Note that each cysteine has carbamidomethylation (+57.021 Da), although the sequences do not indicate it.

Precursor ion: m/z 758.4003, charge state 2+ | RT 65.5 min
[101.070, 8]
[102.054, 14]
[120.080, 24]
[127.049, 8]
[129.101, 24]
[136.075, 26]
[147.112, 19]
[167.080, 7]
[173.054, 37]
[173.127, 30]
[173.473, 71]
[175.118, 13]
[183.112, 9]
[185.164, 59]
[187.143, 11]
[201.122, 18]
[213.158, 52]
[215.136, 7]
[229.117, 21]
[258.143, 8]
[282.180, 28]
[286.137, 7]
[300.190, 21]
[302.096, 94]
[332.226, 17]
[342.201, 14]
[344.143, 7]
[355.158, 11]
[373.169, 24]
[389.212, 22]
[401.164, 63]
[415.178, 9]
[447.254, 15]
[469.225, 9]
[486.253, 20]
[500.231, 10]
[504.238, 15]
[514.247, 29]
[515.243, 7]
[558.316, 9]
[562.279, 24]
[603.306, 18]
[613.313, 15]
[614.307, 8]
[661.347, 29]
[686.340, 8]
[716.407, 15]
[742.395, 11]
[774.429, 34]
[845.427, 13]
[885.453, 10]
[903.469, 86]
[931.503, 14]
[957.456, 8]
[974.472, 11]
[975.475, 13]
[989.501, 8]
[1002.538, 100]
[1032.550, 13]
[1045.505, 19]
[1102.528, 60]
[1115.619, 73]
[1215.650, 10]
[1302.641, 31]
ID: GDEVLVELVDN[Deamidated]GKK, probability 99%
Modifications: deamidation on N11
Molecular formula: C65H110N16O25
Calculated monoisotopic mass: 1514.7828 Da
Precursor mass error: +2.1 ppm
Source protein: Myosin-11-like isoform X1 (ROHU_015601, A0A498NNZ3)
Peaks accounted for: 102.054: imm E | 129.101: y1-H2O | 147.112: y1 | 173.054: b2 | 185.164: internal VL-CO | 201.122: internal EV-CO | 213.158: internal VL | 229.117: internal EV | 302.096: b3 | 332.226: y3 | 342.201: internal EVL | 344.143: internal DEV | 373.169: a4 | 401.164: b4 | 447.254: y4 | 486.253: a5 | 514.247: b5 | 558.316: y10 2+ | 562.279: y5 | 613.313: b6 | 661.347: y6 | 774.429: y7 | 885.453: y8-H2O | 903.469: y8 | 1002.538: y9 | 1115.619: y10

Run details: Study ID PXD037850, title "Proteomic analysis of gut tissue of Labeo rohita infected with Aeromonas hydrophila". The sample was prepared from Labeo rohita. The sample: material: intestine tissue; treatment: vehicle (PBS injection); time: 48 hours post infection. The proteins had been digested by trypsin. Measured on Orbitrap Fusion (HCD).